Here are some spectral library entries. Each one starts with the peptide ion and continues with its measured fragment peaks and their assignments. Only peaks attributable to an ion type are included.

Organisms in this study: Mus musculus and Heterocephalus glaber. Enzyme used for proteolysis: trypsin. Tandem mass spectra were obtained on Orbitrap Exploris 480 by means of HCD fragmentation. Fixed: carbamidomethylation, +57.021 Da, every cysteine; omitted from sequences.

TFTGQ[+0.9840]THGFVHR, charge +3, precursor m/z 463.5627
110.071	18 [H immonium]
120.081	28 [F immonium]
158.095	4 [y1-NH3]
159.077	8 [TG internal]
175.119	19 [y1]
187.072	4 [GQ[+0.9840] internal]
195.089	3 [HG internal]
211.120	2 [TH-CO internal]
221.129	100 [a2]
239.114	4 [TH internal]
249.124	8 [b2]
288.120	7 [TGQ[+0.9840] internal]
312.179	10 [y2]
376.701	23 [y6^2]
411.250	11 [y3]
427.224	14 [y7^2]
441.224	4 [HGFV internal]
482.744	5 [y8-H2O^2]
511.247	3 [y9-H2O^2]
520.260	23 [y9^2]
558.314	9 [y4]
561.776	9 [y10-H2O^2]
570.783	43 [y10^2]
598.314	4 [y5-NH3]
615.337	67 [y5]
635.314	4 [y11-H2O^2]
644.313	3 [y11^2]
752.397	28 [y6]
853.444	13 [y7]
982.486	3 [y8]
1039.512	4 [y9]
Reliability: 99%